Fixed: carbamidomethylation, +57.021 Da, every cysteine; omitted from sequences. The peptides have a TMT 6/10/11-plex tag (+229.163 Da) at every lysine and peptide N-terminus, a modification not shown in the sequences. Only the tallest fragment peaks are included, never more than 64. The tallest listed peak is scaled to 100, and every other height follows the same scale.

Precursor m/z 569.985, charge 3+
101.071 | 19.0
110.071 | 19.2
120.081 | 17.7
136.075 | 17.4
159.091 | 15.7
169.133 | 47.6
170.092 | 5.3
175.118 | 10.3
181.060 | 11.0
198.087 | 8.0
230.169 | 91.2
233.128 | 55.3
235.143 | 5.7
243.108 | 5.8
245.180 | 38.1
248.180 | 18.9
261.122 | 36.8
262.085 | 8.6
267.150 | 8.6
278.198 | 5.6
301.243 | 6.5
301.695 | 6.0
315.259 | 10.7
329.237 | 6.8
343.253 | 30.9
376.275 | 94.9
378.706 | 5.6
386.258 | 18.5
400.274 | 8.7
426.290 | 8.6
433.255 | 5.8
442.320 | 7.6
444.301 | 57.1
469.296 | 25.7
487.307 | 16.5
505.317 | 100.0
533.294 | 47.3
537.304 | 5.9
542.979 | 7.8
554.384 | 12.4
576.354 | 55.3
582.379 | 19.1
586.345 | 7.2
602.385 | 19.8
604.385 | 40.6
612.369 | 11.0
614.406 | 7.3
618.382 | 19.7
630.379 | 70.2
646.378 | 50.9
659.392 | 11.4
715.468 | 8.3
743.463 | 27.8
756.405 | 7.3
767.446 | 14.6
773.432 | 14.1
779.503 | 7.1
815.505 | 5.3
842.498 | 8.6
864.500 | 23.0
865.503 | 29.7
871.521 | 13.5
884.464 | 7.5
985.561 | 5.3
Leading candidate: LTWLQNM(+15.99)AEK
Match probability: 99%
Alternatives: nothing close
Modified residues: oxidation on M7; Elemental formula: C71[13C]8H128N16[15N]2O21S; Theoretical neutral mass: 1706.9431 Da; Explained intensity: 48%; Cleavages seen: 9 of 9; Species: Mus musculus; Order taken from the database: none
Peak identities:
101.071 | 19.0 = imm. Q
110.071 | 19.2 = ?
120.081 | 17.7 = ?
136.075 | 17.4 = ?
159.091 | 15.7 = imm. W
169.133 | 47.6 = ?
170.092 | 5.3 = ?
175.118 | 10.3 = ?
181.060 | 11.0 = ?
198.087 | 8.0 = ?
230.169 | 91.2 = cleaved tag
233.128 | 55.3 = ?
235.143 | 5.7 = ?
243.108 | 5.8 = ?
245.180 | 38.1 = ?
248.180 | 18.9 = ?
261.122 | 36.8 = ?
262.085 | 8.6 = ?
267.150 | 8.6 = ?
278.198 | 5.6 = ?
301.243 | 6.5 = ?
301.695 | 6.0 = ?
315.259 | 10.7 = a1
329.237 | 6.8 = ?
343.253 | 30.9 = b1
376.275 | 94.9 = y1
378.706 | 5.6 = ?
386.258 | 18.5 = ?
400.274 | 8.7 = ?
426.290 | 8.6 = b2-H2O
433.255 | 5.8 = ?
442.320 | 7.6 = ?
444.301 | 57.1 = b2
469.296 | 25.7 = ?
487.307 | 16.5 = y2-H2O
505.317 | 100.0 = y2
533.294 | 47.3 = ?
537.304 | 5.9 = ?
542.979 | 7.8 = ?
554.384 | 12.4 = ?
576.354 | 55.3 = y3
582.379 | 19.1 = ?
586.345 | 7.2 = ?
602.385 | 19.8 = a3
604.385 | 40.6 = ?
612.369 | 11.0 = b3-H2O
614.406 | 7.3 = ?
618.382 | 19.7 = ?
630.379 | 70.2 = b3
646.378 | 50.9 = ?
659.392 | 11.4 = y4-CH4SO
715.468 | 8.3 = a4
743.463 | 27.8 = b4
756.405 | 7.3 = ?
767.446 | 14.6 = ?
773.432 | 14.1 = y5-CH4SO
779.503 | 7.1 = ?
815.505 | 5.3 = ?
842.498 | 8.6 = ?
864.500 | 23.0 = ?
865.503 | 29.7 = ?
871.521 | 13.5 = b5
884.464 | 7.5 = ?
985.561 | 5.3 = b6

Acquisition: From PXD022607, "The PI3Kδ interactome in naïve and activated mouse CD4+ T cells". Sample: Mus musculus. Protease: trypsin. The fragmentation method was HCD, and the measurements were made on Q Exactive Plus.